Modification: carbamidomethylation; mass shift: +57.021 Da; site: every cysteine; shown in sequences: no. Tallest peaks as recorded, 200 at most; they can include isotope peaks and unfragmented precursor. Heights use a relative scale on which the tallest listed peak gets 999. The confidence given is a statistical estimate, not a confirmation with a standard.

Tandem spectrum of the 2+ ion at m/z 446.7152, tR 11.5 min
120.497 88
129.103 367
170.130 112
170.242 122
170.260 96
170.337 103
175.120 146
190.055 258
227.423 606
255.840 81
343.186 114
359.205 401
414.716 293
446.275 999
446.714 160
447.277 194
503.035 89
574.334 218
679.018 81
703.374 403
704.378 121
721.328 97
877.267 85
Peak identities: 175.120 -> y1+ +R, 359.205 -> y3+ +PS, 574.334 -> y5+ +SK, 703.374 -> y6+ +E, 190.055 -> b1+ +(ac)-M(ox), 343.186 -> y6-H2O++, 414.716 -> parent-CH4SO++, 446.714 -> parent++, 704.378 -> y6+ 13C
Putative peptide: (ac)-M(ox)ESKPSR - firm, 98%
Modified residues: acetylation on the N-terminus and oxidation on M1; Chemical formula: C35H61N11O14S; Share of listed intensity explained: 40%; Protein match: E3 ubiquitin-protein ligase MARCHF7 (MARCHF7, Q9H992); Location: 1-7; Taxon: Homo sapiens; Order not fixed by the main ion series: S3-K4, P5-S6

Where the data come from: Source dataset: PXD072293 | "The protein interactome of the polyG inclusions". Sample organism: Homo sapiens. Conditions of this sample: strain: HEK293T; material: cells; genotype: nuclear polyG-EGFP overexpression; treatment: transfection with polyG-EGFP plasmid; time: 48 hours post transfection; extract: purified sarcosyl-insoluble inclusion fraction. Digested with trypsin. Acquisition details: instrument timsTOF Pro, fragmentation HCD.